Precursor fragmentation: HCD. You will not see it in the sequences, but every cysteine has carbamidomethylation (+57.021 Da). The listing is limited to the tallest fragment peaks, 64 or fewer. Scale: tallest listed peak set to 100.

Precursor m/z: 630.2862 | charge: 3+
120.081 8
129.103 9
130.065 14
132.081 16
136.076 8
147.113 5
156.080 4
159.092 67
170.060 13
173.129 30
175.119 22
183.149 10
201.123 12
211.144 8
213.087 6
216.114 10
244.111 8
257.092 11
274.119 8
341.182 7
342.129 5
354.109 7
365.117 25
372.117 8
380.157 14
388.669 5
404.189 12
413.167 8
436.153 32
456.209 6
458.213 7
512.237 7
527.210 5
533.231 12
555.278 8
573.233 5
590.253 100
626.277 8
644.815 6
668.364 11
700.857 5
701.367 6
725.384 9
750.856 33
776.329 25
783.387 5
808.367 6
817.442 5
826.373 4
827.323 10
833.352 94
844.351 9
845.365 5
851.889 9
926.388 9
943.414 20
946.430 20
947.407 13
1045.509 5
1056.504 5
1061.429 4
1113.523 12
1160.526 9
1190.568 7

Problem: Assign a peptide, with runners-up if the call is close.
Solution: WSDPDKDVLGWGENDR
Reliability: high

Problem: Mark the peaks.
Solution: 590.253 = y5 | 833.352 = y7 | 159.092 = immonium W | 750.856 = y13++ | 776.329 = y6 | 175.119 = y1 | 946.430 = y8 | 943.414 = b8 | 380.157 = y6-NH3++ | 533.231 = y4 | 1113.523 = b10 | 404.189 = y3 | 668.364 = int(PDKDVL) | 827.323 = b7-NH3 | 851.889 = y15++ | 926.388 = b8-NH3 | 844.351 = b7 | 1160.526 = y10 | 555.278 = int(PDKDV) | 274.119 = b2 | 341.182 = int(PDK) | 456.209 = int(DPDK) | 213.087 = int(DP) | 808.367 = y14++ | 644.815 = y11++ | 1056.504 = b9 | 573.233 = y5-NH3 | 1045.509 = y9 | 388.669 = y6++

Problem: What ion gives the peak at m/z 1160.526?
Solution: Ion y10 is the peak at m/z 1160.526: the last 10 residues (DVLGWGENDR), charge 1+.

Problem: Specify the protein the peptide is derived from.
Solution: Serine/threonine-protein phosphatase PP1-gamma catalytic subunit (PPP1CC, P36873), residues 206 to 221.